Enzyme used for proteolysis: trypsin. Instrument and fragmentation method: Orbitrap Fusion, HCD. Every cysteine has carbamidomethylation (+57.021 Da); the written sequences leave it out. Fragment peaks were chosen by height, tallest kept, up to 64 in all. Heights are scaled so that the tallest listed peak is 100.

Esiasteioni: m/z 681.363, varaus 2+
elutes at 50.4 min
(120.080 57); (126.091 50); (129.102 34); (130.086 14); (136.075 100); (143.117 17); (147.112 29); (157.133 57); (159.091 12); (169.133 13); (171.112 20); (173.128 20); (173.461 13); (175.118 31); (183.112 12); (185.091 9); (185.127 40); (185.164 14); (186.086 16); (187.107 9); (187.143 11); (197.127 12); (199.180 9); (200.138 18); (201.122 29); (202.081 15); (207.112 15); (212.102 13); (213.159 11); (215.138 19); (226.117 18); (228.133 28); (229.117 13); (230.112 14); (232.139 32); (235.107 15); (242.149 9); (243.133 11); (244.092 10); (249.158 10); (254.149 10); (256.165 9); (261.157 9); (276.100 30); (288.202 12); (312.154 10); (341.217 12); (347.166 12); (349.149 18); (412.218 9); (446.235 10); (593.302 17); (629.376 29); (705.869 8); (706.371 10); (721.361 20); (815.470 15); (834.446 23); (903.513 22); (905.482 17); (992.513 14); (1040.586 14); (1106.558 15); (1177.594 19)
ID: AIANSALQFVDGR (99%)
Molecular formula: C59H96N18O19
Cleavages seen: 11 of 12
Precursor neutral mass: 1360.711 Da
Order not fixed by the main ion series: A1-I2
Identified fragments: 175.118 [y(1)] | 232.139 [y(2)] | 347.166 [y(3)] | 446.235 [y(4)] | 593.302 [y(5)] | 721.361 [y(6)] | 834.446 [y(7)] | 905.482 [y(8)] | 992.513 [y(9)] | 1106.558 [y(10)] | 1177.594 [y(11)] | 185.127 [b(2)] | 256.165 [b(3)] | 157.133 [a(2)] | 120.080 [imm. F]